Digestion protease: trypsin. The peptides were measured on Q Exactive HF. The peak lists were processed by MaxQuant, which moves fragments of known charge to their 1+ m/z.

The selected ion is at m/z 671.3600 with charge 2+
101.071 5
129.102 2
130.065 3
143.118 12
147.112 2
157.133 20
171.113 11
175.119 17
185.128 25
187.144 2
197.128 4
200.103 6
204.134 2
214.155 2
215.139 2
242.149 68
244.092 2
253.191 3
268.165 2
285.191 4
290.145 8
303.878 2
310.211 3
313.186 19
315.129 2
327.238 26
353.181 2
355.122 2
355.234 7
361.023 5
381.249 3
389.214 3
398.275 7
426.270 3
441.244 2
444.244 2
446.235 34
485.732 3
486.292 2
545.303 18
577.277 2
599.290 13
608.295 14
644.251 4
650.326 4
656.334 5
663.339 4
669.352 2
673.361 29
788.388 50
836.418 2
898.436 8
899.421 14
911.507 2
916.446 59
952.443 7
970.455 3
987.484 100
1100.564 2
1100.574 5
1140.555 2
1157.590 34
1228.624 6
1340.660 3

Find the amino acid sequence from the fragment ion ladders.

At charge 2+, a precursor m/z of 671.3600 gives a neutral mass of 1340.705 Da.

Reading from the C-terminal end, the y series starts at water plus a proton (19.018):
y1 175.119: +156.101 = R
y2 290.145: +115.026 = D
y3 389.214: +99.069 = V
y4 446.235: +57.021 = G
y5 545.303: +99.068 = V
y6 673.361: +128.058 = Q
y7 788.388: +115.027 = D
y8 916.446: +128.058 = Q
y9 987.484: +71.038 = A
y10 1100.574: +113.090 = L/I
y11 1157.590: +57.016 = G
y12 1228.624: +71.034 = A
Difference between MH+ and the last y ion: 113.09 = L/I

b ions in order from the N-terminus, measured from a proton (1.007):
b2 185.128: +184.121 = a gap that fits A + L/I (order open)
b3 242.149: +57.021 = G
b4 355.234: +113.085 = L/I
b5 426.270: +71.036 = A
b7 669.352: +243.082 = a gap that fits D + Q, or E + N, or G + W (order open)

LAGLAQDQVGVDR, calculated mass 1340.705 Da, is the peptide that was matched. The steps do not tell L from I, so the letters chosen there are not shown by the ladders.

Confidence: 0.99
Ions assigned:
101.071 immonium Q
143.118 internal-GL-CO
157.133 a_2
171.113 internal-GL
175.119 y_1
185.128 b_2
200.103 internal-AQ
214.155 a_3
242.149 b_3
244.092 internal-QD
290.145 y_2
313.186 internal-LAQ
315.129 internal-AQD
327.238 a_4
355.234 b_4
389.214 y_3
398.275 a_5
426.270 b_5
446.235 y_4
485.732 y_9-NH3++
545.303 y_5
656.334 y_6-NH3
669.352 b_7
673.361 y_6
788.388 y_7
898.436 y_8-H2O
899.421 y_8-NH3
916.446 y_8
970.455 y_9-NH3
987.484 y_9
1100.574 y_10
1140.555 y_11-NH3
1157.590 y_11
1228.624 y_12